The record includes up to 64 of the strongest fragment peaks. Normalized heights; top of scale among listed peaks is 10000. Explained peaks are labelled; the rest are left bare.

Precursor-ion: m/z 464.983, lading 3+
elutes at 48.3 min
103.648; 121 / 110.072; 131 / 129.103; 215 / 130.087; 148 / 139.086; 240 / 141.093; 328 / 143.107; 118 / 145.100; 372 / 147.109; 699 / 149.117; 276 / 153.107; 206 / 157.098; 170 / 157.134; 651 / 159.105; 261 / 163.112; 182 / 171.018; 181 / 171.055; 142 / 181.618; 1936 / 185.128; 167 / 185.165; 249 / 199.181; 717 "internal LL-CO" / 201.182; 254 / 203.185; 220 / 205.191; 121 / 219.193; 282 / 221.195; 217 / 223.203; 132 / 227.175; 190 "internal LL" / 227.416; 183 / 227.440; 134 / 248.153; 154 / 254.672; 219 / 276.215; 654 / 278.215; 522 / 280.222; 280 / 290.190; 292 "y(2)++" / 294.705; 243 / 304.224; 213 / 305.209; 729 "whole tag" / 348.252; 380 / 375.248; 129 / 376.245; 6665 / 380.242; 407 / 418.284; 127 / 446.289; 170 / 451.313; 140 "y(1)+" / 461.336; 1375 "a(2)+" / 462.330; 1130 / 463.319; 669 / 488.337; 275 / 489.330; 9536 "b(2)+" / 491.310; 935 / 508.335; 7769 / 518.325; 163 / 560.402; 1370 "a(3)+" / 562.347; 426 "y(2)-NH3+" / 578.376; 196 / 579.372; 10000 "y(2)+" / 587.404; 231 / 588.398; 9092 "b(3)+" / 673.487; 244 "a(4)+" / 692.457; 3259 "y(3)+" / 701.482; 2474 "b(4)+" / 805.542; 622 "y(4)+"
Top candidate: (+304.21)-LAVLLQK(+304.21), probability 0.90
Elemental formula: C51[13C]14H117N15[15N]2O15
Calculated monoisotopic mass: 1391.9325 Da
Intensity explained: 58%
Bonds covered: 5 of 6
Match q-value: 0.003
Measured neutral mass: 1391.927 Da

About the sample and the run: Sample origin: Capra hircus. Proteolytic enzyme: trypsin. Measured on Q Exactive HF.